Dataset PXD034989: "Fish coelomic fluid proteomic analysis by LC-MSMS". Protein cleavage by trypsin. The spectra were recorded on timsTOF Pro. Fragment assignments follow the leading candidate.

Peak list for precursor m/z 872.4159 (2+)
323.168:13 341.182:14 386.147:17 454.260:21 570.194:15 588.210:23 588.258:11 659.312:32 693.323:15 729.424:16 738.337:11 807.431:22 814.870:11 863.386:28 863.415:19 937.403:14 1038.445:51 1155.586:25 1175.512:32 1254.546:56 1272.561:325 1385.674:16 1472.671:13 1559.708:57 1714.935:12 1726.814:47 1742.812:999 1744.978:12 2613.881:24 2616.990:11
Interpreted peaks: y10 (1272.561); y13 (1559.708); y10-H2O (1254.546); y8 (1038.445); y9 (1175.512); y5 (659.312); b8 (807.431); b5-H2O (454.260); prec-H2O 2+ (863.415); y11 2+ (693.323); y7 (937.403); b4-H2O (341.182); y12 (1472.671); y9 2+ (588.258)
Hits:
1) ALSSLPHTYDYSAYR | 0.99
Theoretical neutral mass: 1742.8264 Da | Precursor mass error: -5.2 ppm | Bonds covered: 8 of 14 | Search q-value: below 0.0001 | From protein: Complement component C7 (c7b, A0A8D0AH51) | Protein positions: 268-282 | Precursor neutral mass: 1742.817 Da | Order taken from the database: A1-L2, Y9-D10, Y11-R15